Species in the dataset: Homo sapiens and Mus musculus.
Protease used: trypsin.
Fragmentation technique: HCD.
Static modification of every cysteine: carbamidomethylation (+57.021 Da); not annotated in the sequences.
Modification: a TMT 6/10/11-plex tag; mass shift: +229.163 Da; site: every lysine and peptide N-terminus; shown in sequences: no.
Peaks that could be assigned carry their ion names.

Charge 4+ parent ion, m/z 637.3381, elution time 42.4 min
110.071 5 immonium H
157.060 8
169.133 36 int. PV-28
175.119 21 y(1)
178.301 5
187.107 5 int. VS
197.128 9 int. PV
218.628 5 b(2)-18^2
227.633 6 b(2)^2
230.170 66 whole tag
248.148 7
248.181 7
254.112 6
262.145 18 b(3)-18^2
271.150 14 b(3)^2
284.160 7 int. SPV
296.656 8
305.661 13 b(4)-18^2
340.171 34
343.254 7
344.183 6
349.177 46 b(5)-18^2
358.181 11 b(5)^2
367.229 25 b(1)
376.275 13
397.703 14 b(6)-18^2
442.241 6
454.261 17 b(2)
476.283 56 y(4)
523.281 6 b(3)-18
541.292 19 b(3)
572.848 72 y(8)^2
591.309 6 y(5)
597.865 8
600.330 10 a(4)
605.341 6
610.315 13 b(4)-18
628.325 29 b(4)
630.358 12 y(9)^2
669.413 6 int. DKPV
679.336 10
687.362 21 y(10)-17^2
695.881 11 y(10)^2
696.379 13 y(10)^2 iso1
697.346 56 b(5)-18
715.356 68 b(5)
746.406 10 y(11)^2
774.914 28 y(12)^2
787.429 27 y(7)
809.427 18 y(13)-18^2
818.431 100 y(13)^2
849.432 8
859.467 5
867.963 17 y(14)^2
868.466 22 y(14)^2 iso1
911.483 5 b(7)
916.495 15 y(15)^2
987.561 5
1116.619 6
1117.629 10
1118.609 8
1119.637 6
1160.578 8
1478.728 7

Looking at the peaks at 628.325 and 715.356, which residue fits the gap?
The gap equals 87.031 and corresponds to serine (S), which has a residue mass of 87.032.

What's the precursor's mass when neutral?
A neutral mass of 2545.323 Da follows from (m/z − 1.00728) × 4.

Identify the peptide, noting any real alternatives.
HSSSSPVSGTMDKPVDLSTR (confidence 0.99)

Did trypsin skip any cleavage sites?
None present.

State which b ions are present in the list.
b1, b2, b3, b4, b5 and b7.